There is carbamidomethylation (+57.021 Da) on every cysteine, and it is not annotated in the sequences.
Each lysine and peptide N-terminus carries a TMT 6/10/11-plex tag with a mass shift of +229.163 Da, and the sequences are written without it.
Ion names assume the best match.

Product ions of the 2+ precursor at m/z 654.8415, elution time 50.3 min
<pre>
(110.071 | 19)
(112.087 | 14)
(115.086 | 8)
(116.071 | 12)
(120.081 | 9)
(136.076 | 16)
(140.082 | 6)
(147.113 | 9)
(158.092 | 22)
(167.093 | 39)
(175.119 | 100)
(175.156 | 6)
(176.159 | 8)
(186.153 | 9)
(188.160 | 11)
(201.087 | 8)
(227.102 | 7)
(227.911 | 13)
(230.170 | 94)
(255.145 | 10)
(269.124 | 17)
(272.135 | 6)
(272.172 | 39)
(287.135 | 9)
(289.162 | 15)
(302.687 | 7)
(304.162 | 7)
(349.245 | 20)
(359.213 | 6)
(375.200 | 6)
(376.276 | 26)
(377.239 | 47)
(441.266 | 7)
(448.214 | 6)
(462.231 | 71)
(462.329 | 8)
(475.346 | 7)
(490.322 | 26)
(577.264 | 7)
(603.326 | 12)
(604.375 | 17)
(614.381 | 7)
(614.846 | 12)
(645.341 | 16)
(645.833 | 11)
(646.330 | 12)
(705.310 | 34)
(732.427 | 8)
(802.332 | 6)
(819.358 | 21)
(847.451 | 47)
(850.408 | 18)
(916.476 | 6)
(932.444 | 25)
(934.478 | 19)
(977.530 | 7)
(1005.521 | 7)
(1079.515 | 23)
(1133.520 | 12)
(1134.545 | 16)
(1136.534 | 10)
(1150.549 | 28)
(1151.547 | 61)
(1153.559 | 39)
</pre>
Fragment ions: y1 (175.12); y2 (304.16); y3 (375.20); y4 (462.23); y5 (577.26); y6 (705.31); y7 (819.36); y8 (932.44); b1 (377.24); b2 (490.32); b3 (604.38); b4 (732.43); b5 (847.45); b6 (934.48); b7 (1005.52); y1-NH3 (158.09); y2-NH3 (287.14); y7-NH3 (802.33); b6-H2O (916.48); a1 (349.25); a2 (462.33); a7 (977.53); precursor-H2O^2 (645.83); precursor-NH3^2 (646.33); internal AE (201.09); Imm-R-NH3 (112.09); Imm-F (120.08); intact tag (230.17)
Interpretation: FINQDSAER
Certainty: 99%
Calculated mass: 1307.6673 Da
Cleavages seen: 8 of 8
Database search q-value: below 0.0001
Protein: Meiosis regulator and mRNA stability factor 1 (MARF1, Q9Y4F3)
Residues: 555-563
Organism: Homo sapiens
Precursor neutral mass: 1307.668 Da

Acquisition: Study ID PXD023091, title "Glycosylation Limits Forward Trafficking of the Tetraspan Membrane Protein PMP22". Sample from Homo sapiens. Sample details: strain: HEK293; material: cell lysate; treatment: anti-myc co-immunoprecipitation (PMP22 bait); extract: anti-myc immunoprecipitate; method: TMT 6-plex, MudPIT LC-MS/MS. Digestion enzyme: trypsin. The experiment used HCD for fragmentation.